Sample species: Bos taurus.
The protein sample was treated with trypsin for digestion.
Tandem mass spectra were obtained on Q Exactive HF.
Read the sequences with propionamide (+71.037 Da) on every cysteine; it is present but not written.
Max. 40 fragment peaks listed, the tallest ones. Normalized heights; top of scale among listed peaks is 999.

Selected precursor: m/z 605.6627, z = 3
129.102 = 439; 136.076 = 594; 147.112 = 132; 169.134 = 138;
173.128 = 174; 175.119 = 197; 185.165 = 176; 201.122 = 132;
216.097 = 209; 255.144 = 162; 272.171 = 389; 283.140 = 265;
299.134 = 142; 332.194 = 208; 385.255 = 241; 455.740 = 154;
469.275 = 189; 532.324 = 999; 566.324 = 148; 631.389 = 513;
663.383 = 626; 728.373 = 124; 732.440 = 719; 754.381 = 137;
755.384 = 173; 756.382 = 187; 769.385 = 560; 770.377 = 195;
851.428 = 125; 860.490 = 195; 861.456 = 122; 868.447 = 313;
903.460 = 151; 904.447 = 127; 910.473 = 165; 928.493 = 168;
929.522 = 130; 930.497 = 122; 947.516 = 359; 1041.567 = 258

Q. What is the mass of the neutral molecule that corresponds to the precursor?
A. It comes to 1813.966 Da, via (m/z − 1.00728) × 3.

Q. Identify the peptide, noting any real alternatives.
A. NGKPVTDGVSQTVFLPR
Probability: 99%
Also possible: none

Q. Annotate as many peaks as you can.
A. VT-CO internal 173.128, y1 175.119, VT internal 201.122, SQ internal 216.097, y2-NH3 255.144, y2 272.171, b3-NH3 283.140, y3 385.255, y4 532.324, y5 631.389, y6 732.440, b8 769.385, b9-NH3 851.428, y7 860.490, b9 868.447, y8-H2O 929.522, y8-NH3 930.497, y8 947.516